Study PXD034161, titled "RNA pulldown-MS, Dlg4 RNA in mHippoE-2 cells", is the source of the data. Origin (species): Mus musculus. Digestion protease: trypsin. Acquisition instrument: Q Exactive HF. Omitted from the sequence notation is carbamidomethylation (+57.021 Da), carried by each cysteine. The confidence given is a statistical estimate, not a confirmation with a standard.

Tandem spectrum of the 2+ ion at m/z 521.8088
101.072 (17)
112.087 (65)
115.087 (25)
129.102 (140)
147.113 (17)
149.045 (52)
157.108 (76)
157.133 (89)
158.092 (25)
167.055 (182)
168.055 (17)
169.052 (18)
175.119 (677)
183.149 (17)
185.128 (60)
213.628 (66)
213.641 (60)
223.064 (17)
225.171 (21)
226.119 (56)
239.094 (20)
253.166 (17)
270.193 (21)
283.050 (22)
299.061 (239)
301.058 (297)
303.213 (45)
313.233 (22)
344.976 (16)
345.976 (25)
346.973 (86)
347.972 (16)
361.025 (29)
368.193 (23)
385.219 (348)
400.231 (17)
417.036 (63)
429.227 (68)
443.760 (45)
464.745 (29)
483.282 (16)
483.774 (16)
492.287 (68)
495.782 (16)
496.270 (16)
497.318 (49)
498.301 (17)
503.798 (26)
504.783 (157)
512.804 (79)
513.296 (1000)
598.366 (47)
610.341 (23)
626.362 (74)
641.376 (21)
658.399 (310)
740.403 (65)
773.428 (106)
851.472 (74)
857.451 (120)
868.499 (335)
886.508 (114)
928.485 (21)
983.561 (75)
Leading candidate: RLDIQNKR
Confidence: 99%
Molecular formula: C43H79N17O13; Error: -1.2 ppm; Species: Mus musculus; Observed mass: 1041.603 Da
Peak assignments: prec-NH3++ 513.296, y1 175.119, b3 385.219, b7 868.499, y5 658.399, y7 886.508, y6 773.428, prec-H2O++ 512.804, y1-H2O 157.108, b7-NH3 851.472, b5 626.362, imm R-NH3 112.087, b6 740.403, a5 598.366, y2 303.213, y7++ 443.760, y1-NH3 158.092, b3-NH3 368.193, y5-NH3 641.376, b2 270.193, b4 498.301, y3-NH3 400.231, imm Q 101.072, b2-NH3 253.166